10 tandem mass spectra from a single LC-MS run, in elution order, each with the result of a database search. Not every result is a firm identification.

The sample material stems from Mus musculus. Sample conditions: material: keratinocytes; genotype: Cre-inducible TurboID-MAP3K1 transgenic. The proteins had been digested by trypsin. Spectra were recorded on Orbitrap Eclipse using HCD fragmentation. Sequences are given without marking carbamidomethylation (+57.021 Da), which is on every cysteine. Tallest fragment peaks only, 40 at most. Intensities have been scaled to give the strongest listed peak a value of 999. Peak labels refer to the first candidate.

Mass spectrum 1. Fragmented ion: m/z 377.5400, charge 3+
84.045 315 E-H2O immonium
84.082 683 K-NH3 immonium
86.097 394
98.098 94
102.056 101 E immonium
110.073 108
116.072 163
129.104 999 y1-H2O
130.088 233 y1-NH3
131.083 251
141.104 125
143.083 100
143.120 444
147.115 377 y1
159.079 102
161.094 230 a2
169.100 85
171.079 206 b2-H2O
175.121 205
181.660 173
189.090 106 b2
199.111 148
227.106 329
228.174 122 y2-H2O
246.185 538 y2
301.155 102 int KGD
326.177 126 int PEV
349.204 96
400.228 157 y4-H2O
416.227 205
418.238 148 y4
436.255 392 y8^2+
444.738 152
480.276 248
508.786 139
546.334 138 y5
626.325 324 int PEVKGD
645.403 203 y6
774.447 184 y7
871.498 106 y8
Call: TSAPEVKGDVK - 99%
Monoisotopic mass: 1129.5979 Da; Cleavages seen: 8 of 10; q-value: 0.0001; Source protein: AHNAK nucleoprotein (Ahnak, E9Q616)

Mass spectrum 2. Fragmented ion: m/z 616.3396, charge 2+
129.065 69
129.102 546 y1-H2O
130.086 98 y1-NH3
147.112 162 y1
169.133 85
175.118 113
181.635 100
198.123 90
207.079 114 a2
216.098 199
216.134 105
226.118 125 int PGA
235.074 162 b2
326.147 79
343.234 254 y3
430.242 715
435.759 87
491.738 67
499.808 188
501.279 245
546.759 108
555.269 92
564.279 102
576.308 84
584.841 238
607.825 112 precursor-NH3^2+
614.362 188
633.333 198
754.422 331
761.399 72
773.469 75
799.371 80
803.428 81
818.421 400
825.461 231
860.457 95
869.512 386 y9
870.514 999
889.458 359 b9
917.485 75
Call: M(+15.99)SKPGAISTPVK - 90%
Monoisotopic mass: 1230.6642 Da; Cleavages seen: 4 of 11; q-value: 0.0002; Source protein: Tight junction protein 1 (Tjp1, P39447)

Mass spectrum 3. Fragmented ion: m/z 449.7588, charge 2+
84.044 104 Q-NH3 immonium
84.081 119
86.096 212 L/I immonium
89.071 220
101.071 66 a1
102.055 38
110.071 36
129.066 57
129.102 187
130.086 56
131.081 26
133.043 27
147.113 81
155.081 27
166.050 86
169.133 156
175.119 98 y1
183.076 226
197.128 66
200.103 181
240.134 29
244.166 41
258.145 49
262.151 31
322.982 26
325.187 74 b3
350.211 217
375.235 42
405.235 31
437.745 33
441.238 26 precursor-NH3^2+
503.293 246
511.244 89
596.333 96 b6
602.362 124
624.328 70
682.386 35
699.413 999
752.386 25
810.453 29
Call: QPVSALQR - 60%

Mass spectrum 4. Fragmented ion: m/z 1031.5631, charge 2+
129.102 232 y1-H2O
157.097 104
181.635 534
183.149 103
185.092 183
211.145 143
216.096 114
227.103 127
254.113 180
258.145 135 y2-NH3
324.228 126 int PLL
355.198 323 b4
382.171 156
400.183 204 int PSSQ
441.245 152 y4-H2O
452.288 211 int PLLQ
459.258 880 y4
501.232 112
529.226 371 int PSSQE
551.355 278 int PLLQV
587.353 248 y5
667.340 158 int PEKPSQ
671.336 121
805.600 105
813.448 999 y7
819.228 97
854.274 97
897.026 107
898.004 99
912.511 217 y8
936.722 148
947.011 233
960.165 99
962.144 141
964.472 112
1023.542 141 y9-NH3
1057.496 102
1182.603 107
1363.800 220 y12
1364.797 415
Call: GLPSSQEPLLQVPEKPSQK - 90%
Monoisotopic mass: 2061.1106 Da; Cleavages seen: 6 of 18; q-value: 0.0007; Source protein: Transforming acidic coiled-coil-containing protein 2 (Tacc2, Q9JJG0)

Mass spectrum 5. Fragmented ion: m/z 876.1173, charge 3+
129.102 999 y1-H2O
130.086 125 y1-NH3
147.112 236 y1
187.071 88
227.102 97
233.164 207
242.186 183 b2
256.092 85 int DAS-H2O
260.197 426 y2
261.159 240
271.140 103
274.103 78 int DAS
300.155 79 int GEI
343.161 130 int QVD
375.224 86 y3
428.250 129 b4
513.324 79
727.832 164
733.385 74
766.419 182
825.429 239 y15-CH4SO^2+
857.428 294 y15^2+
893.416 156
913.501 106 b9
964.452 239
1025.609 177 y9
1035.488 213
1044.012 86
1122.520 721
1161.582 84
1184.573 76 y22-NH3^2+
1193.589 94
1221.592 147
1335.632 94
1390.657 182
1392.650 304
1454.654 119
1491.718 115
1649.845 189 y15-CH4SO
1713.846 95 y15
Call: LKGEIDASVPEM(+15.99)EADLRGPQVDIK - 90%
Monoisotopic mass: 2625.3320 Da; Cleavages seen: 7 of 23; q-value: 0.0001; Source protein: AHNAK nucleoprotein (Ahnak, E9Q616)

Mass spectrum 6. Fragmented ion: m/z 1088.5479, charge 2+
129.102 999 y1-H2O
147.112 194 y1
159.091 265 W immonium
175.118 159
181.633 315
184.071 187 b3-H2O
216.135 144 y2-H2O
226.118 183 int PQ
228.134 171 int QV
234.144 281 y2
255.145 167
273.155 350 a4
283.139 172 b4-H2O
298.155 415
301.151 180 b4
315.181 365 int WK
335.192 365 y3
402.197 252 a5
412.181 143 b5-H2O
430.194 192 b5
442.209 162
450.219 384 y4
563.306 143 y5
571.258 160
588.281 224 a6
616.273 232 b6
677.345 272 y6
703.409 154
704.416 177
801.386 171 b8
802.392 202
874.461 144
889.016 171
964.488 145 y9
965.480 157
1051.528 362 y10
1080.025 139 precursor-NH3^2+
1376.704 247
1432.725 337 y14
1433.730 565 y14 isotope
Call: GSGVEWKGPQVSSSLNLDTSK - 99%
Monoisotopic mass: 2175.0808 Da; Cleavages seen: 13 of 20; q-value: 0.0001; Source protein: AHNAK nucleoprotein (Ahnak, E9Q616)

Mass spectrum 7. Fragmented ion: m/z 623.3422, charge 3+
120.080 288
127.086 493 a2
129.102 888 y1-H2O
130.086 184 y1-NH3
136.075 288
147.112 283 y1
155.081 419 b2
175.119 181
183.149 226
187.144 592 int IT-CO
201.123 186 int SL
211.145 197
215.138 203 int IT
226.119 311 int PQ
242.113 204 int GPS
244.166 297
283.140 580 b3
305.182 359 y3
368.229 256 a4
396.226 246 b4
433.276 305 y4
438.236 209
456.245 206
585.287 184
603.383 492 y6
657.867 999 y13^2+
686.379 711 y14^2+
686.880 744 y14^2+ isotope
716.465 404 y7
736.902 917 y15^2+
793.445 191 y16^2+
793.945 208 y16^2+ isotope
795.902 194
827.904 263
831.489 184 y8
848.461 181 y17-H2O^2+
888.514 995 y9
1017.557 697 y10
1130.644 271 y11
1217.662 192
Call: GPQITGPSLEGDLGLKGTK - 99%
Monoisotopic mass: 1867.0051 Da; Cleavages seen: 14 of 18; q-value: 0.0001; Source protein: AHNAK nucleoprotein (Ahnak, E9Q616)

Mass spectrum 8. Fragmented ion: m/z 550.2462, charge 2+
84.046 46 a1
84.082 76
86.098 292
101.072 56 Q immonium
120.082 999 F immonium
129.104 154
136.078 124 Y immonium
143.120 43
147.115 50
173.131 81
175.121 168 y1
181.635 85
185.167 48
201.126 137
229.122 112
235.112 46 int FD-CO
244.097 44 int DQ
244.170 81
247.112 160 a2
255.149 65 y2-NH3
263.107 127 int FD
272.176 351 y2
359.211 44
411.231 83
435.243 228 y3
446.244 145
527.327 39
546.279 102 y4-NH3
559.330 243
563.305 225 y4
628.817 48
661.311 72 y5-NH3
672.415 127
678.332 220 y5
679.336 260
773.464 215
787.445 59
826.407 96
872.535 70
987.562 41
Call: (-17.03)-QYFDQYPR - 99%
Monoisotopic mass: 1098.4771 Da; Cleavages seen: 5 of 7; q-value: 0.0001; Source protein: Tight junction protein 1 (Tjp1, P39447)

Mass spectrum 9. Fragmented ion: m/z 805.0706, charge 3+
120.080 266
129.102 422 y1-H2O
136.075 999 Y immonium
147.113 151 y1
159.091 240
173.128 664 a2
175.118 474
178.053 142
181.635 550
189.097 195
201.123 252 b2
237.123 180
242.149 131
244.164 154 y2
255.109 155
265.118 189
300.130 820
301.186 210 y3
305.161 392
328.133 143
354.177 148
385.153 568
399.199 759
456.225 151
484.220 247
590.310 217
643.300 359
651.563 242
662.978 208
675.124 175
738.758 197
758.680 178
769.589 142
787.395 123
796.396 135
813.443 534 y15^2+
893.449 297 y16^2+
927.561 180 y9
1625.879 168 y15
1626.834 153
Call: SLYTYCPETEEINKLTGIGPK - 90%
Monoisotopic mass: 2412.1883 Da; Cleavages seen: 7 of 20; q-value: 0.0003; Source protein: Calmodulin-regulated spectrin-associated protein 2 (Camsap2, Q8C1B1)

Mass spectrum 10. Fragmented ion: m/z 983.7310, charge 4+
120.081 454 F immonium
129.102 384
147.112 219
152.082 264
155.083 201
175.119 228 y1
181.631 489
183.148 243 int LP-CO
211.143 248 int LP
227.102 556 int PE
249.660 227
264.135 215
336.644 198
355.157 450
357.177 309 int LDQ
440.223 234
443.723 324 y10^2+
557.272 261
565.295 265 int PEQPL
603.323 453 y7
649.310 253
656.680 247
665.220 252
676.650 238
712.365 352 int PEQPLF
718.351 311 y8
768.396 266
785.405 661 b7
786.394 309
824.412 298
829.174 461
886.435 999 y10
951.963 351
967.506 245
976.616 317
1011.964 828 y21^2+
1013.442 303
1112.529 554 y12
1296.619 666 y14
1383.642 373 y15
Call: SVELDQLPEQPLFLAAASPPCPSTSPSPEPADAAAGASR - 60%